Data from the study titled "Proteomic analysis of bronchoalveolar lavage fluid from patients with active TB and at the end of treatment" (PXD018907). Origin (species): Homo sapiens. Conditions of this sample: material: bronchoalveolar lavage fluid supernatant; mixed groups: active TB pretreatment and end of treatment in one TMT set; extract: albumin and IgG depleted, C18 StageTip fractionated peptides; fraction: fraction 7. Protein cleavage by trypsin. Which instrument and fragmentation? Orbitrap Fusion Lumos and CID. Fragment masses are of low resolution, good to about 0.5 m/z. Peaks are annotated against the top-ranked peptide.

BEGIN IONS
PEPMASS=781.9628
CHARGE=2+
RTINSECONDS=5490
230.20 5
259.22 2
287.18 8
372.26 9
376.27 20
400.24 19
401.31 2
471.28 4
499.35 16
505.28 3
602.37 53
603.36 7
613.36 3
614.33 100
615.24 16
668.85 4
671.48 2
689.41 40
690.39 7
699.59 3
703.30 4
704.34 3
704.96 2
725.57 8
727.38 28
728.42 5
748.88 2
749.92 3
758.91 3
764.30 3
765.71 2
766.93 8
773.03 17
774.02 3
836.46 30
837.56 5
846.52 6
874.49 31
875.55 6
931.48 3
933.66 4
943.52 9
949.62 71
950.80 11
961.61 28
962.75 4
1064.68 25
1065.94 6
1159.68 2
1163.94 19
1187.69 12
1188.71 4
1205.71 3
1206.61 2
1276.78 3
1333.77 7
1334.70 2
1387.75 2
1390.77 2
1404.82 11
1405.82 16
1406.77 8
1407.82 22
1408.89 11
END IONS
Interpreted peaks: y1 = 376.27 | y2 = 505.28 | y3 = 602.37 | y4 = 689.41 | y5 = 836.46 | y6 = 949.62 | y7 = 1064.68 | y9 = 1276.78 | b1 = 287.18 | b2 = 400.24 | b3 = 499.35 | b4 = 614.33 | b5 = 727.38 | b6 = 874.49 | b7 = 961.61 | b9 = 1187.69 | y6-H2O = 931.48 | b7-H2O = 943.52 | a1 = 259.22 | a2 = 372.26 | a3 = 471.28 | a6 = 846.52 | parent-H2O^2 = 773.03 | b2 iso1 = 401.31 | y3 iso1 = 603.36 | b4 iso1 = 615.24 | y4 iso1 = 690.39 | b5 iso1 = 728.42 | y5 iso1 = 837.56 | b6 iso1 = 875.55 | y6 iso1 = 950.80 | b7 iso1 = 962.75 | b9 iso1 = 1188.71
Assignment: [TMT6plex]-GLVDLFSPEK[TMT6plex]
Reliability: high
PTMs: a TMT 6/10/11-plex tag on the N-terminus and a TMT 6/10/11-plex tag on K10
Molecular formula: C67[13C]8H121N13[15N]2O20
Monoisotopic mass: 1561.9121 Da
Matched intensity: 78%
Backbone bonds with an ion: 9 of 9
Protein's organism: Homo sapiens